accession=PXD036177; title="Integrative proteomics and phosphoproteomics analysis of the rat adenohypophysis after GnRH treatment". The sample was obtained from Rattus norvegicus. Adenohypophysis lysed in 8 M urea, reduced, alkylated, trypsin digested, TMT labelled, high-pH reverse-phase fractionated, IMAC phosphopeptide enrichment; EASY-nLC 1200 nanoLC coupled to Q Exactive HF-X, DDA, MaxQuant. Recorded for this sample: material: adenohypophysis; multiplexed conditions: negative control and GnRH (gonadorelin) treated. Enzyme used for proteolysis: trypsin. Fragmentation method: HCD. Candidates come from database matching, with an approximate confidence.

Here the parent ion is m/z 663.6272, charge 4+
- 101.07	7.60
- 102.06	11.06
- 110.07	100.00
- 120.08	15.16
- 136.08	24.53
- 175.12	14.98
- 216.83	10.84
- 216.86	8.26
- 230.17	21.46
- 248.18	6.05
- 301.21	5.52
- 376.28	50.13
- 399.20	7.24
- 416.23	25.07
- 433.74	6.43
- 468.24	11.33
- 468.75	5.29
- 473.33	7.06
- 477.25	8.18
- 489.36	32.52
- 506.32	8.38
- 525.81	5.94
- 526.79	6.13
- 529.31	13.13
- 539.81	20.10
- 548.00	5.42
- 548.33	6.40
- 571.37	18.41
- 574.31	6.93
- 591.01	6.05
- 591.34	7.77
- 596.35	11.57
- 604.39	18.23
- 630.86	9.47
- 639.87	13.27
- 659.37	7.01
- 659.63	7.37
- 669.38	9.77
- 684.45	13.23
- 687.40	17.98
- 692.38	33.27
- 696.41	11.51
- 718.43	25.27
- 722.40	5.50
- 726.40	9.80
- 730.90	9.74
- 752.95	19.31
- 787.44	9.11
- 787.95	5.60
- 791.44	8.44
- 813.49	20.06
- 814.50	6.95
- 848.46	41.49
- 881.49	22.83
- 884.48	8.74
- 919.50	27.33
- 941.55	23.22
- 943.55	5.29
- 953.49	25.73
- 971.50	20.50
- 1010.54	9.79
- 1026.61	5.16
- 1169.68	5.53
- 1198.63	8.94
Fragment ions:
376.28 y1 +K[TMT6plex]
489.36 y2 +I
604.39 y3 +D
718.43 y4 +N
881.49 y5 +Y
1010.54 y6 +E
574.31 y7 2+ +H
730.90 y10 2+ +SLL
787.44 y11 2+ +I
571.37 b3 +[TMT6plex]-VIE
684.45 b4 +L
813.49 b5 +E
941.55 b6 +Q
539.81 b7 2+ +H
596.35 b8 2+ +I
639.87 b9 2+ +S
696.41 b10 2+ +L
752.95 b11 2+ +L
548.00 b12 3+ +H
591.01 b13 3+ +E
722.40 y10-NH3 2+
630.86 b9-H2O 2+
687.40 b10-H2O 2+
659.37 prec-NH3 4+
101.07 immonium Q
102.06 immonium E
110.07 immonium H
136.08 immonium Y
230.17 whole tag
548.33 b12 3+ isotope
Candidate sequences:
  [TMT6plex]-VIELEQHISLLHEYNDIK[TMT6plex], probability 0.99
Modified residues: a TMT 6/10/11-plex tag on the N-terminus and a TMT 6/10/11-plex tag on K18
Monoisotopic mass: 2650.4736 Da
Precursor error: +2.3 ppm
Bonds covered: 15 of 17
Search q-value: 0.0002
Observed mass: 2650.480 Da
Residues whose order the peaks leave open: V1-E3